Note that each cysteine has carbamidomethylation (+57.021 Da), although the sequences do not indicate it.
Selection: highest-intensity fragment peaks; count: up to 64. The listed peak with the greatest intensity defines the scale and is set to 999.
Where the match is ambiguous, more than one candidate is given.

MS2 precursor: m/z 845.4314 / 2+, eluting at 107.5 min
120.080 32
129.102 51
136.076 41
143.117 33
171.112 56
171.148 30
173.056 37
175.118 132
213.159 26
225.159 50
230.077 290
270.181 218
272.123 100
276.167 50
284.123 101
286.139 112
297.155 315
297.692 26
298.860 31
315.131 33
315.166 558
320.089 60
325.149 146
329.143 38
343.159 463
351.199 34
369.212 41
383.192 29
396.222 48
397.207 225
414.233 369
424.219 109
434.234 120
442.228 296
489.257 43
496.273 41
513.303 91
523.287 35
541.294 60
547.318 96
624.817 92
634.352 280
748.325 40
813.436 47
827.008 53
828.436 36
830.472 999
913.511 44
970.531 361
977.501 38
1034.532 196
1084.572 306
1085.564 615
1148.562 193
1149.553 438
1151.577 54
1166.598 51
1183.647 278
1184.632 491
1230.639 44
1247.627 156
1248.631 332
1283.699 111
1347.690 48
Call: GDGLVVN[Deamidated]GM[Oxidation]PVSLSATR, very strong, 99%
Mods: deamidation on N7 and oxidation on M9
Formula: C70H120N20O26S
Monoisotopic mass: 1688.8403 Da
Mass error: +4.7 ppm
Share of listed intensity explained: 65%
Bond coverage: 13 of 16
Precursor neutral mass: 1688.848 Da
Order not shown by the fragments: G1-D2, P10-V11, S14-A15
Ions assigned: int(GL-CO) at 143.117 | int(GL) at 171.112 | b2 at 173.056 | y1 at 175.118 | int(LV) at 213.159 | b3 at 230.077 | int(GLV) at 270.181 | int(VN[Deamidated]G) at 272.123 | y2 at 276.167 | int(DGL) at 286.139 | a4 at 315.166 | int(N[Deamidated]GM[Oxidation]) at 320.089 | b4-H2O at 325.149 | b4 at 343.159 | a5 at 414.233 | b5-H2O at 424.219 | y4 at 434.234 | b5 at 442.228 | y9++ at 489.257 | a6 at 513.303 | b6-H2O at 523.287 | b6 at 541.294 | y5 at 547.318 | y12++ at 624.817 | y6 at 634.352 | y8-NH3 at 813.436 | y8 at 830.472 | y9-CH4SO at 913.511 | y10-CH4SO at 970.531 | y9 at 977.501 | y10 at 1034.532 | y11 at 1149.553 | y12 at 1248.631 | y13-CH4SO at 1283.699 | y13 at 1347.690

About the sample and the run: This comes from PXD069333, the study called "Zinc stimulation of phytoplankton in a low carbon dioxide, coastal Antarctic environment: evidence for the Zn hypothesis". Experimental condition: organism: marine phytoplankton community (marine metagenome); material: seawater particulate biomass on GFF filter; setting: coastal Antarctic surface ocean, shipboard incubation; treatment: zinc. Digestion of the proteins employed trypsin. The instrument used was Orbitrap Fusion.